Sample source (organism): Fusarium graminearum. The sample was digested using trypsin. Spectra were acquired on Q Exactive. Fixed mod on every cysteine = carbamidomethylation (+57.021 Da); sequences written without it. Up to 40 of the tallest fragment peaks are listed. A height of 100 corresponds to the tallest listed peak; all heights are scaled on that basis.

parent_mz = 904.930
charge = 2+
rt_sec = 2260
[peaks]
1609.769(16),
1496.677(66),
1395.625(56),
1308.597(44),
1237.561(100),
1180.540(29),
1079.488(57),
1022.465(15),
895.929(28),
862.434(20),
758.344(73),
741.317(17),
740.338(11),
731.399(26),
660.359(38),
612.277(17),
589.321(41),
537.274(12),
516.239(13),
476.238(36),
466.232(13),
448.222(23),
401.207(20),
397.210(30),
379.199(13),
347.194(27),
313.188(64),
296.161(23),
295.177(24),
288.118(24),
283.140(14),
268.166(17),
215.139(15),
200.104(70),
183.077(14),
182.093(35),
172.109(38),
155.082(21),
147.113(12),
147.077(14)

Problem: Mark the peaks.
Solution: y1 +K at 147.113, y3 +AE at 347.194, y4 +E at 476.238, y5 +L at 589.321, y6 +A at 660.359, y7 +A at 731.399, y8 +M at 862.434, y9 +C at 1022.465, y10 +G at 1079.488, y11 +T at 1180.540, y12 +G at 1237.561, y13 +A at 1308.597, y14 +S at 1395.625, y15 +T at 1496.677, y16 +I at 1609.769, b2 +QA at 200.104, b3 +I at 313.188, y15-NH3^2 at 740.338, b2-H2O at 182.093, b2-NH3 at 183.077, b3-H2O at 295.177, b3-NH3 at 296.161, b4-NH3 at 397.210, a2 at 172.109, p-H2O^2 at 895.929, int. IT at 215.139

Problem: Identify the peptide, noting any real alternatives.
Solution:
1. QAITSAGTGCMAALEAEK, very strong

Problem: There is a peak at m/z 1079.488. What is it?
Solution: Ion y10 is the peak at m/z 1079.488: the last 10 residues (GCMAALEAEK), charge 1+.

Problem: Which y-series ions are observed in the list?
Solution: y1, y3, y4, y5, y6, y7, y8, y9, y10, y11, y12, y13, y14, y15 and y16.

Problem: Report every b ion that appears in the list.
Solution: b2 and b3.

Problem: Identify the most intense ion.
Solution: That peak, m/z 1237.561, is y12: the last 12 residues (GTGCMAALEAEK), charge 1+.